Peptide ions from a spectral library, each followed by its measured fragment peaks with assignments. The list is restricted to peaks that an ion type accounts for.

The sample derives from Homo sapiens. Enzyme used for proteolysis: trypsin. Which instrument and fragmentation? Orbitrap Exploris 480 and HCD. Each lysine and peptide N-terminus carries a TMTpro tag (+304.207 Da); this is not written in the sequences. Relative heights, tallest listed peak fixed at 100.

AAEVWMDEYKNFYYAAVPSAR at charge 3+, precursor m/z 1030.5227
112.09 | 14% R-NH3 immonium
120.08 | 42% F immonium
136.08 | 31% Y immonium
143.08 | 9% internal-AA
157.10 | 9% internal-PS-CO
158.09 | 10% y1-NH3
159.08 | 8% internal-SA
159.09 | 21% W immonium
167.08 | 9% internal-PS-H2O
171.11 | 7% internal-AV
175.12 | 74% y1
185.09 | 17% internal-PS
238.12 | 11% internal-PSA-H2O
246.16 | 11% y2
256.13 | 13% internal-PSA
305.21 | 53% tag ion
348.26 | 25% a1
376.25 | 74% b1
413.22 | 31% y4-NH3
430.24 | 100% y4
447.29 | 27% b2
529.31 | 24% y5
548.34 | 12% a3
576.33 | 94% b3
600.35 | 23% y6
647.41 | 18% a4
671.38 | 36% y7
675.40 | 72% b4
834.45 | 36% y8
861.48 | 24% b5
992.52 | 9% b6
997.51 | 32% y9
1107.55 | 20% b7
1144.58 | 20% y10
1208.60 | 8% a8
1236.59 | 10% b8
1237.60 | 12% b8 isotope
1258.63 | 36% y11
1853.99 | 12% y13
ID confidence: 99%

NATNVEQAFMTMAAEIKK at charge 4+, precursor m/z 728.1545
120.08 | 69% F immonium
305.21 | 26% tag ion
357.18 | 7% internal-VEQ
362.15 | 7% internal-FMT-H2O
380.16 | 5% internal-FMT
419.26 | 17% b1
442.32 | 10% y2²⁺
451.32 | 53% y1
490.29 | 23% b2
498.86 | 11% y3²⁺
563.38 | 13% y4²⁺
573.33 | 12% b3-H2O
590.38 | 5% y5-NH3²⁺
591.34 | 25% b3
598.90 | 13% y5²⁺
634.42 | 24% y6²⁺
699.94 | 5% y7²⁺
705.39 | 100% b4
750.46 | 15% y8²⁺
776.46 | 13% a5
804.45 | 55% b5
883.63 | 5% y2
884.62 | 5% y2 isotope
933.50 | 43% b6
1061.56 | 10% b7
1132.59 | 17% b8
ID confidence: 99%

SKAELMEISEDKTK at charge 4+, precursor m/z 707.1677
305.21 | 96% tag ion
392.25 | 23% b1
412.78 | 9% b2²⁺
448.30 | 10% b3²⁺
451.32 | 100% y1
492.84 | 33% y3²⁺
512.82 | 70% b4²⁺
550.35 | 11% y4²⁺
552.37 | 56% y2
569.36 | 54% b5²⁺
634.88 | 46% b6²⁺
658.39 | 15% y6²⁺
699.40 | 84% b7²⁺
714.93 | 10% y7²⁺
755.94 | 18% b8²⁺
799.46 | 9% b9²⁺
895.59 | 8% b3
984.67 | 15% y3
1024.63 | 15% b4
1099.69 | 8% y4
1137.72 | 9% b5
1268.74 | 14% b6
1315.77 | 23% y6
1397.79 | 21% b7
1428.86 | 7% y7
1510.88 | 8% b8
ID confidence: 99%